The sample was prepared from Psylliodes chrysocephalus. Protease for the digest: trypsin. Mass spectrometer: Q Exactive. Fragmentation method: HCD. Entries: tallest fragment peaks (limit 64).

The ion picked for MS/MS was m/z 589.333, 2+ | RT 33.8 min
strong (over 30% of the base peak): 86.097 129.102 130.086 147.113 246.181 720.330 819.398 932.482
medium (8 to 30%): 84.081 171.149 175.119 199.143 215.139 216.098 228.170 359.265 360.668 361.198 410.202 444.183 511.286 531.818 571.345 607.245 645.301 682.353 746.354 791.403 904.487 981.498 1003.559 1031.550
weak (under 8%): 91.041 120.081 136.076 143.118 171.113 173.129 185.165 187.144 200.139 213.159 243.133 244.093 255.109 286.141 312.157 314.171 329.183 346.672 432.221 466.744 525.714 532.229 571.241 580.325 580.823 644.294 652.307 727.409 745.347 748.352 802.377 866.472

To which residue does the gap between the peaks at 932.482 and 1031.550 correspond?
The spacing comes out at 99.068. That corresponds to valine (V), residue mass 99.068.

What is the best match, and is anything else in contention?
DRGDYLVIVK - firm

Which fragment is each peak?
{"819.398": "b7", "86.097": "immonium L/I", "932.482": "b8", "147.113": "y1", "246.181": "y2", "720.330": "b6", "129.102": "y1-H2O", "130.086": "y1-NH3", "531.818": "y9++", "1031.550": "b9", "410.202": "b7++", "359.265": "y3", "84.081": "immonium K-NH3", "904.487": "a8", "791.403": "a7", "444.183": "b4", "360.668": "b6++", "228.170": "y2-H2O", "1003.559": "a9", "607.245": "b5", "185.165": "int. LV-CO", "466.744": "b8++", "213.159": "int. LV", "136.076": "immonium Y", "580.823": "parent-NH3++", "580.325": "parent-H2O++", "255.109": "b2-NH3", "802.377": "b7-NH3"}